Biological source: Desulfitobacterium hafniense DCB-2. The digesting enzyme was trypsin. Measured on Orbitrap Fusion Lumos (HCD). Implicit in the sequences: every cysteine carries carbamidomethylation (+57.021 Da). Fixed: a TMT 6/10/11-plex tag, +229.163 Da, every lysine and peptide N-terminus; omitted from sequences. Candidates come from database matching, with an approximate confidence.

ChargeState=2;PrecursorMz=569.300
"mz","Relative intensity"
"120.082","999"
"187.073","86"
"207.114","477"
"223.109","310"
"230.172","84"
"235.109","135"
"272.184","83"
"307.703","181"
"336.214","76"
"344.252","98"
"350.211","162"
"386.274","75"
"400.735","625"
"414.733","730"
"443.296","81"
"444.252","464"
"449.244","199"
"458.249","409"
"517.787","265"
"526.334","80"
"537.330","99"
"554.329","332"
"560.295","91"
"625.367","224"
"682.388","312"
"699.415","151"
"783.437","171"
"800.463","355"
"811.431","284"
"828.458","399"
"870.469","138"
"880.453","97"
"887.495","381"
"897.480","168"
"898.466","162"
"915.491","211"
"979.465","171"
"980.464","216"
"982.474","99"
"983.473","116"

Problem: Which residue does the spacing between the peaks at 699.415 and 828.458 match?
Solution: gap=129.043; residue=glutamate (E); residue mass=129.043

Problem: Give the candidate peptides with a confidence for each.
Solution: RGQAGESFG
How sure: 0.99

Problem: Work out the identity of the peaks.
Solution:
223.109,y2
386.274,b1
443.296,b2
699.415,b5
350.211,b5++
828.458,b6
414.733,b6++
915.491,b7
458.249,b7++
554.329,b3-NH3
625.367,b4-NH3
682.388,b5-NH3
811.431,b6-NH3
897.480,b7-H2O
898.466,b7-NH3
449.244,b7-H2O++
800.463,a6
887.495,a7
560.295,parent-H2O++
187.073,internal-GE
207.114,internal-SF-CO
235.109,internal-SF
120.082,imm(F)
230.172,cleaved tag

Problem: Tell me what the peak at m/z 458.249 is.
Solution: m/z 458.249 = b7++; the first 7 residues (RGQAGES), charge 2+.

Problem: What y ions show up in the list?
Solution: y2.

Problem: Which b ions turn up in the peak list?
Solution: b1, b2, b5, b6 and b7.

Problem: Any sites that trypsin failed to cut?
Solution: missed=1; after R1.